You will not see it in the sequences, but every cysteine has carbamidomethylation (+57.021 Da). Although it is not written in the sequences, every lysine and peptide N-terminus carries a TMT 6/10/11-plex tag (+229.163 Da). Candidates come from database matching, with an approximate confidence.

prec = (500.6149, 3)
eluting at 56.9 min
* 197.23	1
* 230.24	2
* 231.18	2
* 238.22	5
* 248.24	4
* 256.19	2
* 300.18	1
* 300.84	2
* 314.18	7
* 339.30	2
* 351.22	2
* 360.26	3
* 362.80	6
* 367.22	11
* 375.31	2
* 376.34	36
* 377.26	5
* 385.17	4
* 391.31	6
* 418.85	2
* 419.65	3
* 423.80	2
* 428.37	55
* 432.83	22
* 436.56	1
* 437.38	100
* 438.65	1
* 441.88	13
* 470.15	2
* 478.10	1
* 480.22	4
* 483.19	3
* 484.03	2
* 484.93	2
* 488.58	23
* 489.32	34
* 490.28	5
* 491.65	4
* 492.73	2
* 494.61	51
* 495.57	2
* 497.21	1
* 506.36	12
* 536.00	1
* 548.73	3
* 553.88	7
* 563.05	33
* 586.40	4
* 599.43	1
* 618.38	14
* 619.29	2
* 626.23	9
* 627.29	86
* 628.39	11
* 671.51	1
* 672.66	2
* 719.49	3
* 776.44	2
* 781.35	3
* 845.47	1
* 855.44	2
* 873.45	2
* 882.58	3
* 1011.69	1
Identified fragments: 376.34 [y1+]; 489.32 [y2+]; 618.38 [y3+]; 719.49 [y4+]; 360.26 [y4++]; 776.44 [y5+]; 437.38 [y6++]; 367.22 [b1+]; 627.29 [b3+]; 314.18 [b3++]; 362.80 [b4++]; 781.35 [b5+]; 391.31 [b5++]; 441.88 [b6++]; 506.36 [b7++]; 563.05 [b8++]; 428.37 [y6-H2O++]; 480.22 [b2-H2O+]; 432.83 [b6-H2O++]; 553.88 [b8-H2O++]; 494.61 [prec-H2O+++]; 377.26 [y1+ iso1]; 490.28 [y2+ iso1]; 619.29 [y3+ iso1]; 628.39 [b3+ iso1]
Best candidate: HMEPGTELK
Reliability: high, 99%
Mods: only the fixed ones; Formula: C60[13C]8H112N14[15N]2O19S; Calculated mass: 1498.8219 Da; Error: +0.6 ppm; Matched intensity: 83%; Cleavages seen: 7 of 8

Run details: Organism of origin: Paratrimastix pyriformis. Digestion enzyme: trypsin. MS/MS on Orbitrap Fusion, fragmentation by CID. Low-resolution MS/MS; allow 0.5 m/z on fragment masses.